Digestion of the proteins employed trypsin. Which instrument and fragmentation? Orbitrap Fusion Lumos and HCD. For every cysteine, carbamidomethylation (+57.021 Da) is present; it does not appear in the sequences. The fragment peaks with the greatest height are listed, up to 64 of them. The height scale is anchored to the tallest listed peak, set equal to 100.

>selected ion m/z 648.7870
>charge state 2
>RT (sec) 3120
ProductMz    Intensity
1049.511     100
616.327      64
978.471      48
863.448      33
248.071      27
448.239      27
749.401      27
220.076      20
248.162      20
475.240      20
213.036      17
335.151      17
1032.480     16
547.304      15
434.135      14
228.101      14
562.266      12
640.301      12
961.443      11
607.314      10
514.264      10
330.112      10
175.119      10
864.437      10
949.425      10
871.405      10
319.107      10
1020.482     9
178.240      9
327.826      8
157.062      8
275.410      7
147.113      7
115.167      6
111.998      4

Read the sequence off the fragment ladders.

For precursor m/z 648.7870 and charge 2+: neutral mass 1295.559 Da.

Start at 19.018 (water plus a proton) and follow the y series from the C-terminus:
y1 175.119: +156.101 = R
y2 335.151: +160.032 = C(+57.02)
y3 448.239: +113.088 = L/I
y4 547.304: +99.065 = V
y6 749.401: +202.097 = a gap consistent with A + M, or T + T
y7 863.448: +114.047 = N
y8 978.471: +115.023 = D
y9 1049.511: +71.040 = A
End of the y ladder to MH+: 247.06 = a gap consistent with C(+57.02) + S

b series | from N-terminus | start H+ (1.007):
b2 248.071: +247.064 = a gap consistent with C(+57.02) + S
b3 319.107: +71.036 = A
b4 434.135: +115.028 = D

What the steps support is [247.064 Da]ADN[202.097 Da]VLCR; they leave the rest open. Leu and Ile weigh the same, so both are written L.

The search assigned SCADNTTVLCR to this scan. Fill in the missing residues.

247.064 = SC(cam) (calculated 247.063)
202.097 = TT (calculated 202.095)
Calculated mass 1295.560 Da; observed 1295.559 Da.

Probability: 0.99
Interpreted peaks:
* 175.119 = y1
* 220.076 = a2
* 248.071 = b2
* 319.107 = b3
* 335.151 = y2
* 434.135 = b4
* 448.239 = y3
* 547.304 = y4
* 749.401 = y6
* 863.448 = y7
* 961.443 = y8-NH3
* 978.471 = y8
* 1032.480 = y9-NH3
* 1049.511 = y9